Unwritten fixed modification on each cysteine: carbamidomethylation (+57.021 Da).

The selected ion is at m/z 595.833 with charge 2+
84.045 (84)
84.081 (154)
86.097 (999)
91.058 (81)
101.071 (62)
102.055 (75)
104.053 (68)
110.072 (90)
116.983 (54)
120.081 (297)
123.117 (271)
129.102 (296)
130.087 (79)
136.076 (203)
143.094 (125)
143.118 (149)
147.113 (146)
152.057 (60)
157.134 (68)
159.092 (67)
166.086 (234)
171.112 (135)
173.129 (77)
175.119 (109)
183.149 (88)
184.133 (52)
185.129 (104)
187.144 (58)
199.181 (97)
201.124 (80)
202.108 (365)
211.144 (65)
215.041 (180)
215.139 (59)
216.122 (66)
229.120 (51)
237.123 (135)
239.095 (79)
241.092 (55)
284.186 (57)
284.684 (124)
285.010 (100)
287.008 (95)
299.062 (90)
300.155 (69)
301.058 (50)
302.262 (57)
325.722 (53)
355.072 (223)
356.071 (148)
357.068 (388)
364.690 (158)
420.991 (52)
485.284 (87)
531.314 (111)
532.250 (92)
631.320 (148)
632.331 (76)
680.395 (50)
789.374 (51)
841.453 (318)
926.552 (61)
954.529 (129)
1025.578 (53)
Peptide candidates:
#1 YRPDVPILAF: 99%
Modifications: none
Matched intensity: 32%
Backbone bonds with an ion: 6 of 9
Species: Ectocarpus siliculosus
Peptide ends: one end was not made by the enzyme
Order not fixed by the main ion series: Y1-D4
Fragment matches: imm L/I at 86.097, imm F at 120.081, imm Y at 136.076, y1 at 166.086, y2 at 237.123, b6 2+ at 364.690, b4 at 532.250, b5 at 631.320, b7 at 841.453, b9 at 1025.578

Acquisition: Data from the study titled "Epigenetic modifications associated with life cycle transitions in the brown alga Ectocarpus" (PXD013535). Species sampled: Ectocarpus siliculosus. Sample details: strain: Ec32; material: histones from isolated nuclei; extract: acid-extracted histones, SDS-PAGE gel band, protease digest. For digestion, trypsin was used. Tandem mass spectra were obtained on Q Exactive HF-X by means of HCD fragmentation.